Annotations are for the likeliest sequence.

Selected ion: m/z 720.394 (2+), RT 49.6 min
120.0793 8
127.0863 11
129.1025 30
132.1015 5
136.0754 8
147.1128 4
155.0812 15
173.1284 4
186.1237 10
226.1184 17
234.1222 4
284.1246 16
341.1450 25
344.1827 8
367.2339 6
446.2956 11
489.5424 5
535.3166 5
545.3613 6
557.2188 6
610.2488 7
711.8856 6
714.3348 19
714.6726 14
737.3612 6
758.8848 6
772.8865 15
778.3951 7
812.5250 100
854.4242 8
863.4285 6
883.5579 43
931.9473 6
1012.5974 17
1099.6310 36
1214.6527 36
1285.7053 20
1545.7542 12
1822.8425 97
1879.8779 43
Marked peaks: 147.11: y1 +K, 446.30: y4 +SVI, 545.36: y5 +V, 812.53: y8 +PGL, 883.56: y9 +A, 1012.60: y10 +E, 1099.63: y11 +S, 1214.65: y12 +D, 1285.71: y13 +A, 155.08: b2 +GP, 226.12: b3 +A, 341.15: b4 +D, 557.22: b6 +SE, 129.10: y1-H2O, 610.25: b7-H2O, 127.09: a2, 284.12: internal PAD, 367.23: internal PGLV
Proposed sequence: GPADSEAPGLVSVIK, near certain, 99%
Modified residues: none | Monoisotopic mass: 1438.7668 Da | Cleavages seen: 9 of 14 | Organism: Homo sapiens | Stretches of unproven order: G1-P2, P8-L10, S12-I14

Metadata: The sample is from Homo sapiens. Experimental condition: strain: C1R.B*07:02; material: B-lymphoblastoid cells; genotype: transfected with HLA-B*07:02; treatment: uninfected; extract: HLA class I peptides immunopurified with W6/32 antibody; fraction: pool 8. Note that the peptides were measured with no protease digestion. Instrument: Q Exactive.